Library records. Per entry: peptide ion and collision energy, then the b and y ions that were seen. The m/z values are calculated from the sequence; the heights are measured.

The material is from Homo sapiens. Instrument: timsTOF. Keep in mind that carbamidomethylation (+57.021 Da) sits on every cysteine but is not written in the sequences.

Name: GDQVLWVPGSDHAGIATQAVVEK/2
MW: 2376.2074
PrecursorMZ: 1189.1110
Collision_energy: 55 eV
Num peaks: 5
513.267 100 b5
699.346 94 b6
798.414 11 b7
1015.578 77 y10
1086.615 54 y11

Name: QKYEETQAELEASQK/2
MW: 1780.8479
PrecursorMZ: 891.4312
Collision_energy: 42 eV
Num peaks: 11
362.203 100 y3
420.224 82 b3
433.241 70 y4
562.283 75 y5
804.410 75 y7
875.447 58 y8
907.416 66 b7
978.453 52 b8
1003.505 32 y9
1107.495 51 b9
1525.702 35 y13

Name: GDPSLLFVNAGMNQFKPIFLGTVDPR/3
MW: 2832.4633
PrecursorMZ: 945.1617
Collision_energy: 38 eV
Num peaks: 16
272.172 94 y2
357.140 41 b4
470.225 41 b5
583.309 46 b6
621.864 58 y11++
730.377 36 b7
757.420 32 y7
816.449 100 y14++
910.480 44 y16++
943.488 72 b9
1003.020 17 y18++
1017.573 23 y9
1052.554 70 y19++
1126.088 71 y20++
1174.609 74 b22++
1182.630 45 y21++

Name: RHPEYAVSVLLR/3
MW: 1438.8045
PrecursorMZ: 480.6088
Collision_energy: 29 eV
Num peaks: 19
260.635 20 b4++
288.203 17 y2
294.167 47 b2
342.167 25 b5++
377.685 37 b6++
401.287 10 y3
470.735 20 b8++
500.355 7 y4
520.263 34 b4
520.270 43 b9++
587.388 100 y5
683.326 21 b5
686.456 26 y6
754.363 28 b6
757.493 19 y7
853.432 2 b7
920.556 31 y8
940.464 14 b8
1049.599 15 y9

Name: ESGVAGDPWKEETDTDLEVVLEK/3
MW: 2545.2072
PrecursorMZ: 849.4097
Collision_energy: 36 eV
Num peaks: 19
274.103 32 b3
373.172 42 b4
444.209 30 b5
501.230 76 b6
616.257 39 b7
631.330 34 y11++
713.310 63 b8
751.326 49 b14++
829.503 22 y7
917.459 14 y15++
944.530 45 y8
965.986 31 y16++
1029.961 100 b19++
1045.578 37 y9
1052.010 30 y18++
1079.495 36 b20++
1087.529 57 y19++
1200.558 50 b22++
1285.570 46 b12